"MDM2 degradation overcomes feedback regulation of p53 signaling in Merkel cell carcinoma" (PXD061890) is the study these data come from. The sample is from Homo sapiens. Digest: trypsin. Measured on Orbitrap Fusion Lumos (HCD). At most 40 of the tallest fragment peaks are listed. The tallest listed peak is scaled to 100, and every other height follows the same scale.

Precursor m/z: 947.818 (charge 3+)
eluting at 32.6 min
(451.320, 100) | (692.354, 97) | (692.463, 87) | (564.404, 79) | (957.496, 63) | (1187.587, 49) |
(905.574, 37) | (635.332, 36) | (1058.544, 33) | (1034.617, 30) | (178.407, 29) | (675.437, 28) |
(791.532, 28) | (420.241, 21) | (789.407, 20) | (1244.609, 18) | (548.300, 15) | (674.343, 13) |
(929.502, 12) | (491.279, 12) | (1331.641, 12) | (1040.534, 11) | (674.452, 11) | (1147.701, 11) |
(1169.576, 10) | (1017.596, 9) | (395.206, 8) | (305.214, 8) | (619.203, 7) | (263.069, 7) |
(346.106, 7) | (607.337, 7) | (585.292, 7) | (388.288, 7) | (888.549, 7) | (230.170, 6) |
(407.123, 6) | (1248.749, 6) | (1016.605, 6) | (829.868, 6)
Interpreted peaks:
mz,ion
263.069,internal-M(ox)D
305.214,cleaved tag
407.123,internal-GSM(ox)D
420.241,b1
451.320,y1
491.279,b2
548.300,b3
564.404,y2
607.337,a4
635.332,b4
674.343,b5-H2O
674.452,y3-H2O
675.437,y3-NH3
692.354,b5
692.463,y3
789.407,b6
791.532,y4
888.549,y5-NH3
905.574,y5
929.502,a8
957.496,b8
1016.605,y6-H2O
1017.596,y6-NH3
1034.617,y6
1040.534,b9-H2O
1058.544,b9
1147.701,y7
1169.576,b10-H2O
1187.587,b10
1244.609,b11
1248.749,y8
1331.641,b12
Potential peptides:
1. (tmtpro)-DAGSGPPATEGSM(ox)DTLENVQLK(tmtpro), 99%
Modified residues: a TMTpro tag on the N-terminus, oxidation on M13 and a TMTpro tag on K22 | Elemental formula: C107[13C]14H199N27[15N]4O44S | Matched intensity: 92% | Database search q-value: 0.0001 | Source protein: Testis-specific Y-encoded-like protein 5 (TSPYL5, Q86VY4) | Residues: 190-211 | Taxon: Homo sapiens | Order taken from the database: P7-A8, M13-D14